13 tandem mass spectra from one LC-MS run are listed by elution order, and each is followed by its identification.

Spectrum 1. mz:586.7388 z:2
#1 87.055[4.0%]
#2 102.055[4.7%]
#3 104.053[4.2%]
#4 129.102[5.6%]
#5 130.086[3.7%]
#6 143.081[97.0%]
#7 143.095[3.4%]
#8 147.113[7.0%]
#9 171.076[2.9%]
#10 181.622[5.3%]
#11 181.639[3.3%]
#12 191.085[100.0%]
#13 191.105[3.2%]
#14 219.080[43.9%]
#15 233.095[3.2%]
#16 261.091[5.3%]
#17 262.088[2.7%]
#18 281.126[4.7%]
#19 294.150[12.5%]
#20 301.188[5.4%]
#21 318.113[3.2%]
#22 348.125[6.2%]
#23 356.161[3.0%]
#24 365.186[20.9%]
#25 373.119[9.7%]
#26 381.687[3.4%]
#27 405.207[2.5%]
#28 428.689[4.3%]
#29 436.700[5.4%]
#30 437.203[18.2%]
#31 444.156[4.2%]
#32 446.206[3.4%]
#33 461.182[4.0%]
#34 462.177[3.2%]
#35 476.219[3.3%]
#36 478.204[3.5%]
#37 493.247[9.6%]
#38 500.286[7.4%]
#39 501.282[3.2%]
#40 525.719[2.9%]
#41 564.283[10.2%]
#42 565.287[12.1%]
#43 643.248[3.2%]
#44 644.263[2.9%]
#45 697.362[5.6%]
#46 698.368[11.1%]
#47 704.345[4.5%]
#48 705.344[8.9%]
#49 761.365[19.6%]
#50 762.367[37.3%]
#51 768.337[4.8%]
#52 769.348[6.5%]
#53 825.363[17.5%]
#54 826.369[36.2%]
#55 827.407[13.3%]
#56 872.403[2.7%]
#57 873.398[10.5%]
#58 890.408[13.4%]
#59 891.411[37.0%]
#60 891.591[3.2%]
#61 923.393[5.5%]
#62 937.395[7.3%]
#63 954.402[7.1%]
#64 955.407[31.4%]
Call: SMEGGM(ox)AQAM(ox)K (firm)
Mods: oxidation on M6 and oxidation on M10; Chemical formula: C44H77N13O18S3; Calculated monoisotopic mass: 1171.4672 Da
Fragment matches:
E immonium 102.055
M immonium 104.053
y1-H2O 129.102
y1-NH3 130.086
y1 147.113
a2 191.085
b2 219.080
int(GGM(ox)) 262.088
y2 294.150
y3-CH4SO 301.188
int(MEG) 318.113
b3 348.125
y6²⁺ 356.161
y3 365.186
b5-H2O 444.156
y4-NH3 476.219
y4 493.247
y5-CH4SO 500.286
y5 564.283
y7-CH4SO 704.345
y8-CH4SO 761.365
y7 768.337
y8 825.363
y9-CH4SO 890.408
y9 954.402

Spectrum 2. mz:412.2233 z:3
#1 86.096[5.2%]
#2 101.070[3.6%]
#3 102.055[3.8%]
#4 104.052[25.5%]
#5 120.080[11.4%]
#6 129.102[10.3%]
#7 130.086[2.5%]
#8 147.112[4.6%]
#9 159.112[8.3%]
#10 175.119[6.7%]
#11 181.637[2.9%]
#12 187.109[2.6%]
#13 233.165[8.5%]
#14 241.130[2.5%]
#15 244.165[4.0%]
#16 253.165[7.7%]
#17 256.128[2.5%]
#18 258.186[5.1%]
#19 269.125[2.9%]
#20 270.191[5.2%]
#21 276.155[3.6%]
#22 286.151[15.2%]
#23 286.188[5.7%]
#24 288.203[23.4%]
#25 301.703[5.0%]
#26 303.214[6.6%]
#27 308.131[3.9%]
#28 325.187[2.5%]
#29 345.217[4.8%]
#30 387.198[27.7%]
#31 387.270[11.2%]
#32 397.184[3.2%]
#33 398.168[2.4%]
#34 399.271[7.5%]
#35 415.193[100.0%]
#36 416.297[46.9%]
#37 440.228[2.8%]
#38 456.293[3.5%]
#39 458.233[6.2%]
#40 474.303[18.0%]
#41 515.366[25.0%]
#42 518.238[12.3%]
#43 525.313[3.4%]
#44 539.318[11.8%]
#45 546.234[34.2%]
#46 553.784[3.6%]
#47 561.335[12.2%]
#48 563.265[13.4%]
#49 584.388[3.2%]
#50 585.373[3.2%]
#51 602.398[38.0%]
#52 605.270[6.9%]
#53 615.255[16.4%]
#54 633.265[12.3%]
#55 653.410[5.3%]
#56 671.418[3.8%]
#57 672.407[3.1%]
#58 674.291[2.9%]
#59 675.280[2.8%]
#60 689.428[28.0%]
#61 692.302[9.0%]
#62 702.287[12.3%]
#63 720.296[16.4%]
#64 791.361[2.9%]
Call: REEMSSVLRK (firm)
Mods: none; Chemical formula: C50H91N17O17S; Calculated monoisotopic mass: 1233.6500 Da
Fragment matches:
L/I immonium 86.096
E immonium 102.055
M immonium 104.052
y1-H2O 129.102
y1-NH3 130.086
y1 147.112
int(SV-CO) 159.112
int(SV) 187.109
y4²⁺ 258.186
b2-NH3 269.125
int(LR) 270.191
b2 286.151
y2-NH3 286.188
y5²⁺ 301.703
y2 303.214
b5-H2O²⁺ 308.131
y6²⁺ 345.217
a3 387.198
b3-H2O 397.184
b3-NH3 398.168
y3-NH3 399.271
b3 415.193
y3 416.297
int(SVLR) 456.293
y4 515.366
a4 518.238
b4 546.234
y5-H2O 584.388
y5-NH3 585.373
y5 602.398
a5 605.270
b5-H2O 615.255
b5 633.265
y6-H2O 671.418
y6-NH3 672.407
y6 689.428
a6 692.302
b6-H2O 702.287
b6 720.296

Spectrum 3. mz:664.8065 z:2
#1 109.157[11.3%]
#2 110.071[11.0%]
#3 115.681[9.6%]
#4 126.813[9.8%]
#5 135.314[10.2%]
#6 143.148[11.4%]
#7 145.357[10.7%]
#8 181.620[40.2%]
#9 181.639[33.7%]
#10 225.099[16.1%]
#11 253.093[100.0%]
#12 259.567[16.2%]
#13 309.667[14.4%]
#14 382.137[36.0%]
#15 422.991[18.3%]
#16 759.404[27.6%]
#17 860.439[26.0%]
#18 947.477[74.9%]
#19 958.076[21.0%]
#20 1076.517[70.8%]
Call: DHESTLEEVNR (good)
Mods: none; Chemical formula: C53H85N17O23; Calculated monoisotopic mass: 1327.6004 Da
Fragment matches:
H immonium 110.071
a2 225.099
b2 253.093
b3 382.137
y6 759.404
y7 860.439
y8 947.477
y9 1076.517

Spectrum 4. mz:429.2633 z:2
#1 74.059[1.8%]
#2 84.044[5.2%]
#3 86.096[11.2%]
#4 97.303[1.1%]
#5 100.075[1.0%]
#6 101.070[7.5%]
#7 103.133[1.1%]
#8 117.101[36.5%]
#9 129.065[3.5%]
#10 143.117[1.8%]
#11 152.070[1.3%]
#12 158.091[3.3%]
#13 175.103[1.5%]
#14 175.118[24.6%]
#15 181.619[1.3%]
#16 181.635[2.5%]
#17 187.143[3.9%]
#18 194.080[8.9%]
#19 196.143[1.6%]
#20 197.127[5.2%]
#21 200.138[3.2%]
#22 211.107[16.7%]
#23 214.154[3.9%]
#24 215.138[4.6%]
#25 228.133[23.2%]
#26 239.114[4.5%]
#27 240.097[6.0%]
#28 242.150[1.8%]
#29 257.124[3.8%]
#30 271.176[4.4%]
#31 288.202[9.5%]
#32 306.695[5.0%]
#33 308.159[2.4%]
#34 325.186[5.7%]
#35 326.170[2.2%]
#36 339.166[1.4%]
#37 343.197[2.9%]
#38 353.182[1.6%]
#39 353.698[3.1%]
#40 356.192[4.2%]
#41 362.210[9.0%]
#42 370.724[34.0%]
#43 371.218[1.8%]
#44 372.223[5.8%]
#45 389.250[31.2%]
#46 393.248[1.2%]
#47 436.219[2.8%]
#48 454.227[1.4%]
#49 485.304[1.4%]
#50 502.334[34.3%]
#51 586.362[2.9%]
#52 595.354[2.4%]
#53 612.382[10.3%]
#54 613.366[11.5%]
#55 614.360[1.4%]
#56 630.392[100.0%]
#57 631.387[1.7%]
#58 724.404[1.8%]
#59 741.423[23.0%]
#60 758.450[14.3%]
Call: VQQITIR (firm)
Mods: none; Chemical formula: C37H68N12O11; Calculated monoisotopic mass: 856.5131 Da
Fragment matches:
T immonium 74.059
Q-NH3 immonium 84.044
L/I immonium 86.096
Q immonium 101.070
y1-NH3 158.091
y1 175.118
int(IT-CO) 187.143
int(IT-H2O) 197.127
a2 200.138
b2-NH3 211.107
int(QI-CO) 214.154
int(IT) 215.138
b2 228.133
int(QI) 242.150
int(QQ) 257.124
y2-NH3 271.176
y2 288.202
y5-H2O²⁺ 306.695
int(QIT-H2O) 325.186
b3-NH3 339.166
int(QIT) 343.197
b3 356.192
y6-H2O²⁺ 370.724
y6-NH3²⁺ 371.218
y3-NH3 372.223
y3 389.250
y4-NH3 485.304
y4 502.334
y5-H2O 612.382
y5-NH3 613.366
y5 630.392
y6-NH3 741.423
y6 758.450

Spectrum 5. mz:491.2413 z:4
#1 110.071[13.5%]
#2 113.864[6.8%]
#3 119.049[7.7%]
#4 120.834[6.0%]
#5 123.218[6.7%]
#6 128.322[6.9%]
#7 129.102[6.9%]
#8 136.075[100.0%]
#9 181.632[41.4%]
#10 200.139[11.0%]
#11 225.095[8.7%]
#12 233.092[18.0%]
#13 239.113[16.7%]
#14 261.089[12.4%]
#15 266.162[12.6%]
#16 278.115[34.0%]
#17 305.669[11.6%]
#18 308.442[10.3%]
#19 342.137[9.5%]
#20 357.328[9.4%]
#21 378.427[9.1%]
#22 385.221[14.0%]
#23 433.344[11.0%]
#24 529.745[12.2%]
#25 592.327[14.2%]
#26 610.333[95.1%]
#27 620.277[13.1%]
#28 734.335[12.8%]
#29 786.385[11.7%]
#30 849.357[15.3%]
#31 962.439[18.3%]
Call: YNIDNPHEGQALPQTHK (good)
Mods: none; Chemical formula: C85H128N26O28; Calculated monoisotopic mass: 1960.9391 Da
Fragment matches:
H immonium 110.071
y1-H2O 129.102
Y immonium 136.075
int(TH) 239.113
b2-NH3 261.089
y2-H2O 266.162
b2 278.115
y5²⁺ 305.669
y3 385.221
y5-H2O 592.327
y5 610.333
int(PHEGQA) 620.277
y14²⁺ 786.385

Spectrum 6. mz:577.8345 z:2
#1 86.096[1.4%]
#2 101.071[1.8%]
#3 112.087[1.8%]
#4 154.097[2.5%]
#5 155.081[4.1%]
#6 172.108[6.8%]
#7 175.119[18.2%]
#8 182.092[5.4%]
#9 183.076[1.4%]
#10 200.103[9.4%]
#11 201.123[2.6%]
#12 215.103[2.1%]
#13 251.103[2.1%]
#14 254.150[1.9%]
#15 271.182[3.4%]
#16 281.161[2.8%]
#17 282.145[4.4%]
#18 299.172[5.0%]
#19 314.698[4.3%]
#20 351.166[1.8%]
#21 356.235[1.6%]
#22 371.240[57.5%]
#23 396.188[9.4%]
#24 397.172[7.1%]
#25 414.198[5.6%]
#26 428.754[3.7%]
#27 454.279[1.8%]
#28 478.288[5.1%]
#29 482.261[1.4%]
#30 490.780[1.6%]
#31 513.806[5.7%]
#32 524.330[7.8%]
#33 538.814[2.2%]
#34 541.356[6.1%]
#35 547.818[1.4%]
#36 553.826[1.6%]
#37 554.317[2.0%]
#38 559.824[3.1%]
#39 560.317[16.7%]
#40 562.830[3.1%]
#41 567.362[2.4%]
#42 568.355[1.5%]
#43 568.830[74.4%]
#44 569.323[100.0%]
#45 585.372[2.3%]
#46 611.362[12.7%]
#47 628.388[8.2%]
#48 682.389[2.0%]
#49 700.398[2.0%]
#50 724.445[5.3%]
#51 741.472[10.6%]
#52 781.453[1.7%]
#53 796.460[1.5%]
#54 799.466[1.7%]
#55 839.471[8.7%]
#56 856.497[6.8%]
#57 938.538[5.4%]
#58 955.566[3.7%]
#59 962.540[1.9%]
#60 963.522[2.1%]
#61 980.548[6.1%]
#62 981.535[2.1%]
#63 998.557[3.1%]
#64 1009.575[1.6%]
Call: QAVDISPLRR (firm)
Mods: none; Chemical formula: C49H87N17O15; Calculated monoisotopic mass: 1153.6568 Da
Fragment matches:
L/I immonium 86.096
a1 101.071
R-NH3 immonium 112.087
a2 172.108
y1 175.119
b2-H2O 182.092
b2-NH3 183.076
b2 200.103
int(IS) 201.123
int(VD) 215.103
b3-H2O 281.161
b3-NH3 282.145
b3 299.172
y5²⁺ 314.698
y6²⁺ 371.240
b4-H2O 396.188
b4-NH3 397.172
b4 414.198
y7²⁺ 428.754
int(SPLR) 454.279
y8²⁺ 478.288
b9²⁺ 490.780
y9²⁺ 513.806
y4-NH3 524.330
y4 541.356
parent-H2O²⁺ 568.830
parent-NH3²⁺ 569.323
y5-NH3 611.362
y5 628.388
y6-NH3 724.445
y6 741.472
y7-NH3 839.471
y7 856.497
y8-NH3 938.538
y8 955.566
b9-H2O 962.540
b9-NH3 963.522
b9 980.548
y9-NH3 1009.575

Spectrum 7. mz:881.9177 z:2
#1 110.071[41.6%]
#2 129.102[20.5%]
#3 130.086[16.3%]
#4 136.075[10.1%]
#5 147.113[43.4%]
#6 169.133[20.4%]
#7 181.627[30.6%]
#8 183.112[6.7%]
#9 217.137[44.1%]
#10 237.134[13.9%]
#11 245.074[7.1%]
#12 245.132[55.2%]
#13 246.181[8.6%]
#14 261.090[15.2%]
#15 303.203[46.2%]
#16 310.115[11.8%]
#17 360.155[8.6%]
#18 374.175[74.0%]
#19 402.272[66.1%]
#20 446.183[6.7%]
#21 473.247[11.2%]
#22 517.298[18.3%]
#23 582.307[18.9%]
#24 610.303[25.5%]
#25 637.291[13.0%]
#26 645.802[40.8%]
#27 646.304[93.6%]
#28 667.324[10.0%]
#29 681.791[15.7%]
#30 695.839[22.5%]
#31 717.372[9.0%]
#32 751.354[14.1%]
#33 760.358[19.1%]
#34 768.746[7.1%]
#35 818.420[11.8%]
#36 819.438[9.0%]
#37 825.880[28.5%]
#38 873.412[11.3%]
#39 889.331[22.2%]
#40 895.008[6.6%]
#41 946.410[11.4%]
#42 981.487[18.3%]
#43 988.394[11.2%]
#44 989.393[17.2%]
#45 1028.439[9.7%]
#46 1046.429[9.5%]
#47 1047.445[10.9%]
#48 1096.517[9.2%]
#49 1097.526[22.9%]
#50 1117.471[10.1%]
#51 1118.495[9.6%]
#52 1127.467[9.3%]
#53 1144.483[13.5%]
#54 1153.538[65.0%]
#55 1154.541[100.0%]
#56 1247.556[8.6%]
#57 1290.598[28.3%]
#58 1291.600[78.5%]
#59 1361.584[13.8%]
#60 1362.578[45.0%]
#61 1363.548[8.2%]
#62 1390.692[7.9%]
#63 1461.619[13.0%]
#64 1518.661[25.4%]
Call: LMEVHGDYTAEDVGVK (firm)
Mods: none; Chemical formula: C76H119N19O27S; Calculated monoisotopic mass: 1761.8244 Da
Fragment matches:
H immonium 110.071
y1-H2O 129.102
y1-NH3 130.086
Y immonium 136.075
y1 147.113
a2 217.137
int(VH) 237.134
b2 245.132
y2 246.181
int(ME) 261.090
y3 303.203
int(HGD) 310.115
b3 374.175
y4 402.272
b4 473.247
y5 517.298
a5 582.307
b5 610.303
y12-NH3²⁺ 637.291
y12²⁺ 645.802
b6 667.324
y7 717.372
y8 818.420
parent-NH3²⁺ 873.412
y9 981.487
y10 1096.517
y11 1153.538
y12 1290.598

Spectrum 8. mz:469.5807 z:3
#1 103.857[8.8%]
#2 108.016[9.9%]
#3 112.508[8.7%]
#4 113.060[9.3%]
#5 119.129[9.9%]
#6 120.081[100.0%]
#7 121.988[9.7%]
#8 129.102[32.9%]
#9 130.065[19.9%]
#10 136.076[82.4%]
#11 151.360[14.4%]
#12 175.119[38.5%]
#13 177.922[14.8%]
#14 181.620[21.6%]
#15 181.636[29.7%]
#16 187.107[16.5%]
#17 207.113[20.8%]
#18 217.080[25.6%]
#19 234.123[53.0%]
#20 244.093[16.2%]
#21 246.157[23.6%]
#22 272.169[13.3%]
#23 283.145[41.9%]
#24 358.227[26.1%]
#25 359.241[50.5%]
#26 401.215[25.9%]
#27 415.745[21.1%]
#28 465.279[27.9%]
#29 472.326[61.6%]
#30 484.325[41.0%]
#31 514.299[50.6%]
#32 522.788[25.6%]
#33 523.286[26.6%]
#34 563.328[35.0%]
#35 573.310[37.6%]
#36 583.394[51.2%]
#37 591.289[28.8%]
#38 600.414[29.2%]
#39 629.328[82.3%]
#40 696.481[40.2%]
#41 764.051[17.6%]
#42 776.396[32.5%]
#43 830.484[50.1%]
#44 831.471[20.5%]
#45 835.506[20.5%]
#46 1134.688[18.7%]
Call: NFTDVDDKIIAR (firm)
Mods: none; Chemical formula: C61H99N17O21; Calculated monoisotopic mass: 1405.7201 Da
Fragment matches:
F immonium 120.081
y1 175.119
a2 234.123
y2 246.157
y6²⁺ 358.227
y3 359.241
y7²⁺ 415.745
y8²⁺ 465.279
y4 472.326
y9²⁺ 522.788
y9²⁺ isotope 523.286
y10²⁺ 573.310
y5-NH3 583.394
y5 600.414
y7 830.484

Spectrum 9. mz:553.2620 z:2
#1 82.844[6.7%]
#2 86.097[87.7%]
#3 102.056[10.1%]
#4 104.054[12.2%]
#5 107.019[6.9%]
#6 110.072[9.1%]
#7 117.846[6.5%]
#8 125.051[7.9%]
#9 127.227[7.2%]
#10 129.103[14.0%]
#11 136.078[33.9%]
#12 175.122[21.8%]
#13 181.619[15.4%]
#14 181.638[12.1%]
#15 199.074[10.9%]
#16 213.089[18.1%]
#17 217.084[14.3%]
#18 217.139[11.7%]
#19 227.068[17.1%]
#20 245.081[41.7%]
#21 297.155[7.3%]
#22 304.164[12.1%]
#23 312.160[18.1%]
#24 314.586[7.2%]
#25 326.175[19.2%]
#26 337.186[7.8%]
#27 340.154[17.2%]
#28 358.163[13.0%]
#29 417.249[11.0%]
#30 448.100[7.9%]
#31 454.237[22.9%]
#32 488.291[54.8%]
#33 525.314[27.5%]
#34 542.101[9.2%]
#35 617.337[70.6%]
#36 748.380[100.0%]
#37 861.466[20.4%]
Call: EDIMEAIER (firm)
Mods: none; Chemical formula: C45H76N12O18S; Calculated monoisotopic mass: 1104.5121 Da
Fragment matches:
L/I immonium 86.097
a1 102.056
M immonium 104.054
y1 175.122
a2 217.084
b2-H2O 227.068
b2 245.081
y2 304.164
b3-H2O 340.154
b3 358.163
y3 417.249
y4 488.291
y5 617.337
y6 748.380
y7 861.466

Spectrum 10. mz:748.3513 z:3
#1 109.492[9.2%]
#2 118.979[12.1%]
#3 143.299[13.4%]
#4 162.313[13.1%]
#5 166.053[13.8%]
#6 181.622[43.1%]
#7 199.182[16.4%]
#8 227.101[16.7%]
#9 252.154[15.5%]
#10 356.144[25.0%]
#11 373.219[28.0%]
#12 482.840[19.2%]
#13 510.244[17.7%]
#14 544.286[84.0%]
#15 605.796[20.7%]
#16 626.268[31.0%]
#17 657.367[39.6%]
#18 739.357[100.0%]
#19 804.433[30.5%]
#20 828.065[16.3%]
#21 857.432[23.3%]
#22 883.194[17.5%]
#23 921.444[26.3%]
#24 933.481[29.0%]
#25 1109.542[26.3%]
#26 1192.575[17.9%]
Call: M(ox)NNHLLPEESEEFLGNPTR (good)
Mods: oxidation on M1; Chemical formula: C95H147N27O34S; Calculated monoisotopic mass: 2242.0324 Da
Fragment matches:
int(PE) 227.101
int(PEE) 356.144
y3 373.219
y5 544.286
b5 626.268
y6 657.367
b6 739.357
y7 804.433
y15-NH3²⁺ 857.432
y8 933.481

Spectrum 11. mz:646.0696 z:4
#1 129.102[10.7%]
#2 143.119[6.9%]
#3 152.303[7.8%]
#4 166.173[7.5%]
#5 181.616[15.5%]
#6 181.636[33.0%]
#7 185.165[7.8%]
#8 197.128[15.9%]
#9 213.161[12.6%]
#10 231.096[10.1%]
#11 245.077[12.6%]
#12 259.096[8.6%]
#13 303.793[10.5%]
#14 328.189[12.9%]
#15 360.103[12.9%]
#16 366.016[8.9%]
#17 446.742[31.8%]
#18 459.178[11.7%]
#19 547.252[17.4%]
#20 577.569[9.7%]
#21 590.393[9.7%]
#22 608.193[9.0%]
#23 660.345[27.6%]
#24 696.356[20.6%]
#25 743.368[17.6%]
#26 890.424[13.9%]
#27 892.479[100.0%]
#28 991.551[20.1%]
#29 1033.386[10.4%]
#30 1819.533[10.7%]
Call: KTEMGLTEEDEDVLVPVYKEEK (good)
Mods: none; Chemical formula: C112H181N25O42S; Calculated monoisotopic mass: 2580.2517 Da
Fragment matches:
y1-H2O 129.102
int(VL-CO) 185.165
int(VP) 197.128
int(VL) 213.161
int(TE) 231.096
int(ED) 245.077
int(DVL) 328.189
int(DED) 360.103
y7²⁺ 446.742
b5 547.252
b6 660.345
y5 696.356
b7-H2O 743.368
b8 890.424
y7 892.479
y8 991.551

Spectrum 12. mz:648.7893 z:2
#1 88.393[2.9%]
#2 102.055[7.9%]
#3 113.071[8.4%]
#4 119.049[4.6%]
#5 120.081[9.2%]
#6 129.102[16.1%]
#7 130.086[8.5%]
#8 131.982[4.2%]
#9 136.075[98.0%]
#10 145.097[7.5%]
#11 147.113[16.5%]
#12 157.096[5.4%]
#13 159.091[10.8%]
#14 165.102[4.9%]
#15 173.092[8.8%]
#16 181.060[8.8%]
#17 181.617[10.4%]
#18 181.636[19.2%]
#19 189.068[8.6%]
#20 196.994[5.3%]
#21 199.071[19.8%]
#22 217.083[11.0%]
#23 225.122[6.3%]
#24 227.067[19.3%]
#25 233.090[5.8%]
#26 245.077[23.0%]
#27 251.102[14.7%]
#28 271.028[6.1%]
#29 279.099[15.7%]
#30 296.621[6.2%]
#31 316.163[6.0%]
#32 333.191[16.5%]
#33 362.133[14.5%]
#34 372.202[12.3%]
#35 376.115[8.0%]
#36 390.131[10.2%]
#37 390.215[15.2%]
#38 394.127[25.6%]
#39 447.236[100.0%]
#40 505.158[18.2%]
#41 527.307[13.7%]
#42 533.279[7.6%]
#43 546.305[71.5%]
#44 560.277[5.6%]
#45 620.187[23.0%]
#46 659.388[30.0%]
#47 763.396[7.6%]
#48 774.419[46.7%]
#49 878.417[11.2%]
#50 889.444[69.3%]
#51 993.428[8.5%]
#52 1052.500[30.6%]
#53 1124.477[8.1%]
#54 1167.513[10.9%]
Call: EDYDDIVGGWK (firm)
Mods: none; Chemical formula: C58H81N13O21; Calculated monoisotopic mass: 1295.5670 Da
Fragment matches:
a1 102.055
y1-H2O 129.102
y1-NH3 130.086
Y immonium 136.075
y1 147.113
int(VG) 157.096
W immonium 159.091
a2 217.083
b2-H2O 227.067
b2 245.077
int(DY-CO) 251.102
int(DY) 279.099
y2-NH3 316.163
y2 333.191
y3-H2O 372.202
b3-H2O 390.131
y3 390.215
int(DYD) 394.127
y4 447.236
b4-H2O 505.158
y5 546.305
b5-H2O 620.187
y6 659.388
y7 774.419
y8 889.444
y9 1052.500
y10 1167.513

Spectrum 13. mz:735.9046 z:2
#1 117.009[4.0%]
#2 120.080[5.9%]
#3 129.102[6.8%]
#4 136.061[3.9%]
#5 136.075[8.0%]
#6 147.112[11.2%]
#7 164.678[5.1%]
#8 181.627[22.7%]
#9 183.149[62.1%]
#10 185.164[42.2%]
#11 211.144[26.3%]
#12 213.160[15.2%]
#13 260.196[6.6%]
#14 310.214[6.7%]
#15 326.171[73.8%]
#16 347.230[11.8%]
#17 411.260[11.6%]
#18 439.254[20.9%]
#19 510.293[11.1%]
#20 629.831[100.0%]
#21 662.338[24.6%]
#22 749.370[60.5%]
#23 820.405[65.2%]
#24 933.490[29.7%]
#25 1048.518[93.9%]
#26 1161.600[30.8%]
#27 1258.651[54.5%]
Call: VLPLDLASGEESLK (firm)
Mods: none; Chemical formula: C65H111N15O23; Calculated monoisotopic mass: 1469.7977 Da
Fragment matches:
y1-H2O 129.102
y1 147.112
int(LP-CO) 183.149
a2 185.164
int(LP) 211.144
b2 213.160
y2 260.196
b3 310.214
int(PLD) 326.171
y3 347.230
int(LPLD) 439.254
int(PLDLA) 510.293
y12²⁺ 629.831
y6 662.338
y7 749.370
y8 820.405
y9 933.490
y10 1048.518
y11 1161.600
y12 1258.651

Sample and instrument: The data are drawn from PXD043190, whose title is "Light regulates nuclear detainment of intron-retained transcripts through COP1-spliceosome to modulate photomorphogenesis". The specimen is from Arabidopsis thaliana. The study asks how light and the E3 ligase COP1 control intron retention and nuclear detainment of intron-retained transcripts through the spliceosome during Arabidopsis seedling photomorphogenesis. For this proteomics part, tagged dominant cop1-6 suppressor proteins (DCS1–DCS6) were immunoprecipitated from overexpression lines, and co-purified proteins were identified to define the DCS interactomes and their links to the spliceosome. Recorded for this sample: genotype: DCS1 overexpression (YFP tag); treatment: immunoprecipitation bait DCS1 (YFP tag). Proteolytic enzyme: trypsin. Tandem mass spectra were obtained on Orbitrap Fusion by means of HCD fragmentation.